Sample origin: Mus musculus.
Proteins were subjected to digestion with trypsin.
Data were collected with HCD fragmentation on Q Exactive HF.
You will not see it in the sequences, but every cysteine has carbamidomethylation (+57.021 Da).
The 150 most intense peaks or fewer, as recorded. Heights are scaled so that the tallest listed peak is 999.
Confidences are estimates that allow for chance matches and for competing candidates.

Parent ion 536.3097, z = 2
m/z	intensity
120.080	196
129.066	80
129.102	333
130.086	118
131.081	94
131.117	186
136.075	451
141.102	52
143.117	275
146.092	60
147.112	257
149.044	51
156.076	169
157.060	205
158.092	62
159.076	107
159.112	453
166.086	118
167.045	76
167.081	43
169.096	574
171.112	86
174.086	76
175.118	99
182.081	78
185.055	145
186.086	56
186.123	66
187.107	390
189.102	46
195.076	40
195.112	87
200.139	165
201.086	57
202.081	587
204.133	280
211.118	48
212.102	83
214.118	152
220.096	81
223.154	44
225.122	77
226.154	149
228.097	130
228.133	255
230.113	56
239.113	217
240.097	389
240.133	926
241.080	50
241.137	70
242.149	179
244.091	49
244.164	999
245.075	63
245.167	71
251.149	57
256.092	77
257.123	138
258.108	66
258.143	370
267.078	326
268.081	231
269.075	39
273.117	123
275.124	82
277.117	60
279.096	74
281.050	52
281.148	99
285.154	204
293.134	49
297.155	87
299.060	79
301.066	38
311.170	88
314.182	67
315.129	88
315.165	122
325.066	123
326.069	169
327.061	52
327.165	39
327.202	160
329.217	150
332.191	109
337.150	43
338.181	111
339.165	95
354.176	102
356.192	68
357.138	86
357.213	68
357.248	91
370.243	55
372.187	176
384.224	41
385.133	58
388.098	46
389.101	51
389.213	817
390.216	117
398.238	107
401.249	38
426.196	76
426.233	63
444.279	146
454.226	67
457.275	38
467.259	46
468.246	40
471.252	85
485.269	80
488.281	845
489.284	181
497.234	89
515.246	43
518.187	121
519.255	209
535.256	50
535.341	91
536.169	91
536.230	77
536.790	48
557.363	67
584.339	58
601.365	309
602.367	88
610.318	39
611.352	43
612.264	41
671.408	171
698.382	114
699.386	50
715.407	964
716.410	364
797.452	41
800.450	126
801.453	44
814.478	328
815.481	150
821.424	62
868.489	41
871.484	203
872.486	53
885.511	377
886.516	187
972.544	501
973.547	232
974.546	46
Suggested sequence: VSAVNIVGQGK
How sure: secure
Formula: C46H82N14O15; Theoretical neutral mass: 1070.6084 Da; Matched intensity: 53%; Bonds covered: 10 of 10; Source protein: Titin (Ttn, A2ASS6)
Interpreted peaks:
147.112	y1 +K
204.133	y2 +G
332.191	y3 +Q
389.213	y4 +G
488.281	y5 +V
601.365	y6 +I
715.407	y7 +N
814.478	y8 +V
885.511	y9 +A
972.544	y10 +S
187.107	b2 +VS
258.143	b3 +A
357.213	b4 +V
471.252	b5 +N
584.339	b6 +I
868.489	b9 +VGQ
129.102	y1-H2O
130.086	y1-NH3
186.123	y2-H2O
314.182	y3-H2O
315.165	y3-NH3
372.187	y4-NH3
698.382	y7-NH3
797.452	y8-NH3
169.096	b2-H2O
240.133	b3-H2O
454.226	b5-NH3
159.112	a2
329.217	a4
131.081	internal-SA-CO
143.117	internal-AV-CO
158.092	internal-GQ-CO
159.076	internal-SA
171.112	internal-AV
186.086	internal-GQ
200.139	internal-NI-CO
214.118	internal-VN
228.133	internal-NI
285.154	internal-AVN
327.202	internal-VNI
384.224	internal-NIVG
398.238	internal-AVNI
241.137	b3-H2O 13C
390.216	y4 13C
489.284	y5 13C
602.367	y6 13C
699.386	y7-NH3 13C
716.410	y7 13C
815.481	y8 13C
886.516	y9 13C
973.547	y10 13C
974.546	y10 13C2